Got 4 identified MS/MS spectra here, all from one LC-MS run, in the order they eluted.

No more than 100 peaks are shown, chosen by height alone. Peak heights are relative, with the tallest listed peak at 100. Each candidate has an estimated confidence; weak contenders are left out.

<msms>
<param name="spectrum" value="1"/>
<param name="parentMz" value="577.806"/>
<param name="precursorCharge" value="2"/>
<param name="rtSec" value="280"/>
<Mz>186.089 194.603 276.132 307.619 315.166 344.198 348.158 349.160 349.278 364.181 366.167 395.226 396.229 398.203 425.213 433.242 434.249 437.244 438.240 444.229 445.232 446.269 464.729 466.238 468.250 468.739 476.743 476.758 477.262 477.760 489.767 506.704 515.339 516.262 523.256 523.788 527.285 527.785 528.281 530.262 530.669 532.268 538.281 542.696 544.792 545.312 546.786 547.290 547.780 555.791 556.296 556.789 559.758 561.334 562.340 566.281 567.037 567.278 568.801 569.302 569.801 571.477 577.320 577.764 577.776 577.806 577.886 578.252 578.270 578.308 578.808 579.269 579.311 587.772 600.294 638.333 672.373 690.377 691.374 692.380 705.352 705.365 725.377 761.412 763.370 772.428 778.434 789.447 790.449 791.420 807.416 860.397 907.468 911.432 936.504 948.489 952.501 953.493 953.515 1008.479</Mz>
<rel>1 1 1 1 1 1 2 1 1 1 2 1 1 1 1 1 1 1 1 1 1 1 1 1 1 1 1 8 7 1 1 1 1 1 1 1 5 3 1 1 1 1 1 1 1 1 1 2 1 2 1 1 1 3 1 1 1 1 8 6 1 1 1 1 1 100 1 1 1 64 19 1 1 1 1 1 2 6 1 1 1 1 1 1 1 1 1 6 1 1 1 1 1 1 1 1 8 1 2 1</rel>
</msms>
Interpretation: TTYVEKGQTK
Reliability: very strong, 99%
Theoretical neutral mass: 1153.5979 Da
Protein match: Glutamyl aminopeptidase (ENPEP, Q32LQ0)
Observed mass: 1153.597 Da
Order not fixed by the main ion series: G7-K10
Labelled peaks:
  433.242 y4
  561.334 y5
  690.377 y6
  789.447 y7
  395.226 y7 2+
  952.501 y8
  476.758 y8 2+
  527.285 y9 2+
  366.167 b3
  672.373 y6-H2O
  772.428 y7-NH3
  468.250 y8-NH3 2+
  348.158 b3-H2O
  705.352 b6-NH3
  445.232 b8-H2O 2+
  568.801 p-H2O 2+
  577.806 p 2+
  186.089 internal GQ
  315.166 internal EKG
  349.160 b3-H2O isotope
  434.249 y4 isotope
  477.262 y8 2+ isotope
  477.760 y8 2+ 2nd isotope
  527.785 y9 2+ isotope
  562.340 y5 isotope
  569.302 p-H2O 2+ isotope
  569.801 p-H2O 2+ 2nd isotope
  790.449 y7 isotope

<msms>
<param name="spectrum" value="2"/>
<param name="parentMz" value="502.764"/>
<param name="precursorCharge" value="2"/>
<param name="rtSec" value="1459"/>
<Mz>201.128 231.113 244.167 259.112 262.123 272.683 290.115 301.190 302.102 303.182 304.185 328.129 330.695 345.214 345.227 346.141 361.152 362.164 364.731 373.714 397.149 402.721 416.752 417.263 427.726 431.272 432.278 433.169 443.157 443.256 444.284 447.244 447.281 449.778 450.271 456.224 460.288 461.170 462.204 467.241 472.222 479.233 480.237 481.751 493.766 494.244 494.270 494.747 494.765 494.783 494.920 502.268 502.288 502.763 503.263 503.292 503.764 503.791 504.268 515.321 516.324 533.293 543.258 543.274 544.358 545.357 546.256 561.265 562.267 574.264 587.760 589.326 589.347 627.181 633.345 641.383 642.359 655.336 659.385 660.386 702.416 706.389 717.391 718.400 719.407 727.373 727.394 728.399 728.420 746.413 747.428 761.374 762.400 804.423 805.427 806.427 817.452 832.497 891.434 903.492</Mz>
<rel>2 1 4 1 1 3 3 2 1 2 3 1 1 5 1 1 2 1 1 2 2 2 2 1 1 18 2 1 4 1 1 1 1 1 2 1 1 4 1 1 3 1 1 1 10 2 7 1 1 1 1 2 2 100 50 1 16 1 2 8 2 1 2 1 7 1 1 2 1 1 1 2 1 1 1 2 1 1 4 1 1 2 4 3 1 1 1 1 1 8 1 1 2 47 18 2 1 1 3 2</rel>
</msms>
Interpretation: [-17.0265]-QFSDLKQR
Reliability: very strong, 99%
Theoretical neutral mass: 1003.5087 Da
Protein match: PGM2 protein (PGM2, A6QQ11)
Observed mass: 1003.513 Da
Order not fixed by the main ion series: Q7-R8
Labelled peaks:
  303.182 y2
  431.272 y3
  544.358 y4
  272.683 y4 2+
  659.385 y5
  746.413 y6
  373.714 y6 2+
  447.244 y7 2+
  259.112 b2
  346.141 b3
  461.170 b4
  641.383 y5-H2O
  642.359 y5-NH3
  728.420 y6-H2O
  328.129 b3-H2O
  443.157 b4-H2O
  231.113 a2
  493.766 p-H2O 2+
  494.244 p-NH3 2+
  502.763 p 2+
  432.278 y3 isotope
  494.270 p-H2O 2+ isotope
  494.747 p-NH3 2+ isotope
  503.263 p 2+ isotope
  503.764 p 2+ 2nd isotope
  504.268 p 2+ 3rd isotope
  545.357 y4 isotope
  660.386 y5 isotope

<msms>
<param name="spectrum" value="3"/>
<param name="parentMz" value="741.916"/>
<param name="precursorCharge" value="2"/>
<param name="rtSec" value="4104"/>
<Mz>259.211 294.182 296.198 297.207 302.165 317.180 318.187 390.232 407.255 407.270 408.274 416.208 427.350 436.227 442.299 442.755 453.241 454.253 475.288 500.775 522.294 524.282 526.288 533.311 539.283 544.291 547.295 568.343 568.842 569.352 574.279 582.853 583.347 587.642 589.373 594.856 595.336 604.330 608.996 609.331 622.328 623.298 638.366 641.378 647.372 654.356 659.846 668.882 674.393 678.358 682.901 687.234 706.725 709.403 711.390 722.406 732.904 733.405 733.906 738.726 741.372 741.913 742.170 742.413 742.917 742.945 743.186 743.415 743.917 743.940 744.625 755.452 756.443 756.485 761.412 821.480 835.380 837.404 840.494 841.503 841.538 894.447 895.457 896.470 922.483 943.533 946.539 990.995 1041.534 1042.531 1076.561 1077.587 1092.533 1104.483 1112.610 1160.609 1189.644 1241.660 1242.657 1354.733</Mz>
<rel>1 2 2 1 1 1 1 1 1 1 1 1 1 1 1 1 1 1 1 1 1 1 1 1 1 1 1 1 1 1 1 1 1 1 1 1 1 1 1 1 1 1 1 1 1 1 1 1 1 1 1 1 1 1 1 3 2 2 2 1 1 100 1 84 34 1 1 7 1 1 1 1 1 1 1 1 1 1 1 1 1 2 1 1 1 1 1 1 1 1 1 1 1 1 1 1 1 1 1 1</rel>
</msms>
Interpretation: KLSLFGDSIDIFK
Reliability: very strong, 99%
Theoretical neutral mass: 1481.8130 Da
Protein match: Bile salt-activated lipase (CEL, P30122)
Observed mass: 1481.817 Da
Order not fixed by the main ion series: S3-L4, G6-D7, S8-I9, F12-K13
Labelled peaks:
  294.182 y2
  407.270 y3
  522.294 y4
  722.406 y6
  894.447 y8
  1041.534 y9
  1241.660 y11
  1354.733 y12
  442.299 b4
  589.373 b5
  761.412 b7
  1076.561 b10
  1189.644 b11
  595.336 b11 2+
  390.232 y3-NH3
  416.208 b8-NH3 2+
  943.533 b9-H2O
  659.846 b12-H2O 2+
  732.904 p-H2O 2+
  741.913 p 2+
  733.405 p-H2O 2+ isotope
  733.906 p-H2O 2+ 2nd isotope
  742.413 p 2+ isotope
  742.917 p 2+ 2nd isotope
  743.415 p 2+ 3rd isotope
  895.457 y8 isotope
  1042.531 y9 isotope
  1242.657 y11 isotope

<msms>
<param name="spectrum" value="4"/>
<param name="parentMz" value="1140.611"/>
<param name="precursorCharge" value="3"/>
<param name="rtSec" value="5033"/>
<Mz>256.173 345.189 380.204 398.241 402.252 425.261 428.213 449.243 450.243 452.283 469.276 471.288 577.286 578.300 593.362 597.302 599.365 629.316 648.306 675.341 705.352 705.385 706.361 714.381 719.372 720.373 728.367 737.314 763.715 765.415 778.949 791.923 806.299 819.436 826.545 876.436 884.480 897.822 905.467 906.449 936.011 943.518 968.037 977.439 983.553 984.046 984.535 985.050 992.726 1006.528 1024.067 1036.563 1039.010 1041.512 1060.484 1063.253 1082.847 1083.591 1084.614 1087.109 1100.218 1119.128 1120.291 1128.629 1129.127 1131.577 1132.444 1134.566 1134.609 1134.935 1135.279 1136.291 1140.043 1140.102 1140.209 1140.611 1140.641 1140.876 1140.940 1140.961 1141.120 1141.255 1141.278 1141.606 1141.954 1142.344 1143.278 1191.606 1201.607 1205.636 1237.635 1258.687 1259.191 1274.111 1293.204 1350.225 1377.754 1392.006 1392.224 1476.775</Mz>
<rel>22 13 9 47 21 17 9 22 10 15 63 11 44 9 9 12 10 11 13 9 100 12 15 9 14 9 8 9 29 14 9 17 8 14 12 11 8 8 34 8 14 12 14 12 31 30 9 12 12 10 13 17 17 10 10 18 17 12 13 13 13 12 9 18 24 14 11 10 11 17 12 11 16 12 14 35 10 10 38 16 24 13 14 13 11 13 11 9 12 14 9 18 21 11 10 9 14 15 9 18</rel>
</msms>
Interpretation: ALAAAAPAQNIFFSPLSITVSLAM[+15.9949]LSLGAQSNTK
Reliability: strong, 90%
Theoretical neutral mass: 3418.8170 Da
Protein match: Plasma serine protease inhibitor (SERPINA5, Q9N2I2)
Observed mass: 3418.811 Da
Order not fixed by the main ion series: A1-A5, P7-A8, N10-S14, P15-L25, S26-L27, G28-A29, S31-K34
Labelled peaks:
  449.243 y4
  577.286 y5
  705.352 y7
  905.467 y9
  1024.067 y20 2+
  1392.224 y26 2+
  398.241 b5
  469.276 b6
  765.415 b9
  1205.636 y23-H2O 2+
  1134.609 p-H2O 3+
  1140.611 p 3+
  450.243 y4 isotope
  706.361 y7 isotope
  1134.935 p-H2O 3+ isotope
  1135.279 p-H2O 3+ 2nd isotope
  1140.940 p 3+ isotope

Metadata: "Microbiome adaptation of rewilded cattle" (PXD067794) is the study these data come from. Sample origin: Bos taurus. The study examines the gut microbiome of a herd of rewilded cattle foraging on forest plants, grasses and seaweeds, using metagenomics, metaproteomics and plant DNA sequencing. Faecal samples from one collection period were analysed by metaproteomics to see which forages are digested and how microbial functions look. The sample: material: feces; setting: rewilded free-ranging herd, forest and coastal foraging; extract: microbial cell protein, in-gel tryptic digest. Protease used: trypsin. Instrument used: timsTOF Pro.